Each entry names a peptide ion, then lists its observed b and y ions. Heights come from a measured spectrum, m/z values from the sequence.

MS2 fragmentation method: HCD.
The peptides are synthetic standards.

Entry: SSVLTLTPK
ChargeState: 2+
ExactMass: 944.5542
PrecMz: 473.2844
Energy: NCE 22
mz: [147.113,175.071,244.166,274.140,336.718,345.213,386.252,387.224,429.768,458.297,488.271,559.345,601.356,672.429,702.403,771.497,858.529]
height: [0.010,0.280,0.170,0.270,0.020,0.170,0.210,0.110,0.030,0.120,0.040,0.650,0.020,1.000,0.020,0.470,0.040]
label: ["y1","b2","y2","b3","y6^2+","y3","y7^2+","b4","y8^2+","y4","b5","y5","b6","y6","b7","y7","y8"]

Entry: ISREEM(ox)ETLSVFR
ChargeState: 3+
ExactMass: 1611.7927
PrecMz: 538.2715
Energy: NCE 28
mz: [175.119,201.123,308.158,311.190,322.187,357.224,381.676,421.256,446.197,486.267,496.721,508.288,553.263,615.310,621.372,706.846,722.420,750.362,762.345,851.462,891.388,992.435,1105.519]
height: [0.050,0.040,0.020,0.040,0.120,0.020,0.090,0.170,0.140,0.020,0.210,1.000,0.030,0.100,0.590,0.060,0.240,0.450,0.120,0.100,0.120,0.180,0.020]
label: ["y1","b2","b5^2+","y5^2+","y2","b3","b6^2+","y3","b7^2+","b4","b8^2+","y4","b9^2+","b5","y5","y11^2+","y6","y12^2+","b6","y7","b7","b8","b9"]

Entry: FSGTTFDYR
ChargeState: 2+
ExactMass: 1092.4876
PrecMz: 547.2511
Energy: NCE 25
mz: [175.119,235.108,292.129,338.182,351.166,393.177,401.690,430.201,453.209,473.717,494.225,600.278,701.325,756.320,802.373,859.394,946.427]
height: [0.040,0.770,0.040,0.590,0.030,0.120,0.020,0.010,0.120,0.040,0.030,0.270,0.420,0.050,0.140,1.000,0.460]
label: ["y1","b2","b3","y2","y5^2+","b4","y6^2+","y7^2+","y3","y8^2+","b5","y4","y5","b7","y6","y7","y8"]

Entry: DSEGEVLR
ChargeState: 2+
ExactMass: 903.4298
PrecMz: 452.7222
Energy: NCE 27
mz: [175.119,203.066,288.203,332.109,387.271,389.130,395.209,516.314,518.173,573.336,702.378,789.410]
height: [0.120,0.200,0.180,0.020,0.200,0.010,0.020,0.120,0.010,1.000,0.500,0.010]
label: ["y1","b2","y2","b3","y3","b4","y7^2+","y4","b5","y5","y6","y7"]

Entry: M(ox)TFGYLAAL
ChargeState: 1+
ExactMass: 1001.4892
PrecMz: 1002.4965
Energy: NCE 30
mz: [203.139,249.090,274.176,396.159,453.180,616.244,729.328,800.365,871.402]
height: [0.160,1.000,0.110,0.730,0.670,0.490,0.160,0.170,0.130]
label: ["y2","b2","y3","b3","b4","b5","b6","b7","b8"]

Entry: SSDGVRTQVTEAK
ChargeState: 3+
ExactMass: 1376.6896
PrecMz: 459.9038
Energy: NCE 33
mz: [147.113,175.071,218.150,290.098,347.120,347.193,448.240,466.762,516.296,544.807,547.309,602.320,616.299,645.836,675.367,776.415,831.396]
height: [0.330,0.370,0.610,0.020,0.010,0.070,0.160,0.100,0.080,0.990,0.060,1.000,0.010,0.420,0.010,0.040,0.020]
label: ["y1","b2","y2","b3","b4","y3","y4","y8^2+","y9^2+","y10^2+","y5","y11^2+","b12^2+","y12^2+","y6","y7","b8"]

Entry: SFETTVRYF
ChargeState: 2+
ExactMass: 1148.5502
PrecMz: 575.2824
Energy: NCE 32
mz: [166.086,235.108,329.150,364.150,485.251,584.319,685.367,786.414,821.415,915.457]
height: [1.000,0.410,0.070,0.080,0.160,0.240,0.350,0.780,0.060,0.930]
label: ["y1","b2","y2","b3","y3","y4","y5","y6","b7","y7"]

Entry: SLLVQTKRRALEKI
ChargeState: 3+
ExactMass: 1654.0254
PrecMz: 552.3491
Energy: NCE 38
mz: [132.102,201.123,260.197,314.207,557.856,621.886,671.420,698.425,727.962,729.462,762.473,784.504]
height: [0.050,0.190,0.020,0.040,0.020,0.100,0.570,0.050,1.000,0.010,0.120,0.060]
label: ["y1","b2","y2","b3","y9^2+","y10^2+","y11^2+","b12^2+","y12^2+","y6","b13^2+","y13^2+"]

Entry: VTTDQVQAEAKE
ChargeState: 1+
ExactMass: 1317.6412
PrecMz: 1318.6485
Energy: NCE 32
mz: [201.123,276.155,302.171,347.193,417.198,476.235,545.257,547.272,644.325,675.331,772.384,774.399,843.421,902.458,972.463,1017.485,1043.500,1118.532,1171.595]
height: [0.130,0.270,0.020,0.280,0.280,0.170,1.000,0.420,0.570,0.420,0.190,0.190,0.220,0.140,0.080,0.050,0.070,0.060,0.030]
label: ["b2","y2","b3","y3","b4","y4","b5","y5","b6","y6","b7","y7","b8","y8","b9","y9","b10","y10","b11"]